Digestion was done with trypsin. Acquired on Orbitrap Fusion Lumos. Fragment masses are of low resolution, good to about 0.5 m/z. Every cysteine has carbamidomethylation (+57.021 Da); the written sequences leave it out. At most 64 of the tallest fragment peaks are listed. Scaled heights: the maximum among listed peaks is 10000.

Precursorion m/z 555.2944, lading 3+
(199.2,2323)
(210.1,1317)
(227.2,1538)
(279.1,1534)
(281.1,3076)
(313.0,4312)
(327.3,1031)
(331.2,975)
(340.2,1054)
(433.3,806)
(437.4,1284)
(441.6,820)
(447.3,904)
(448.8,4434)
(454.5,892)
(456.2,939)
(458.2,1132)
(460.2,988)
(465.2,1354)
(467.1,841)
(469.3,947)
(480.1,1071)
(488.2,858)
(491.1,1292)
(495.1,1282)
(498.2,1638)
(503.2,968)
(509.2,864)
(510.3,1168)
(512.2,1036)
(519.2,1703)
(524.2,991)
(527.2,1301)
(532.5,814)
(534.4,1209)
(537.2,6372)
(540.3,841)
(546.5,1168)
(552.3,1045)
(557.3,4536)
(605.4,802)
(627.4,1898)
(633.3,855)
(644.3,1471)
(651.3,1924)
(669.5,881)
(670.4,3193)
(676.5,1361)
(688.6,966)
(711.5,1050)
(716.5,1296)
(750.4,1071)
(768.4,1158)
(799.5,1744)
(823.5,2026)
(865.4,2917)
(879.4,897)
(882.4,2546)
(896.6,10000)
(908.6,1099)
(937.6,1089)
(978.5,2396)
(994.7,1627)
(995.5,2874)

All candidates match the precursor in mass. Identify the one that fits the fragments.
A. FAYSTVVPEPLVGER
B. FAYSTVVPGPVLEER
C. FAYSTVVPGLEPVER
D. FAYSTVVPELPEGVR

Option D.

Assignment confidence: 0.99
Assigned peaks: 331.2 = y3+; 433.3 = b8++; 448.8 = y8++; 460.2 = y4+; 469.3 = b4+; 540.3 = y5-NH3+; 552.3 = b5-H2O+; 557.3 = y5+; 670.4 = y6+; 768.4 = b7+; 799.5 = y7+; 865.4 = b8+; 896.6 = y8+; 995.5 = y9+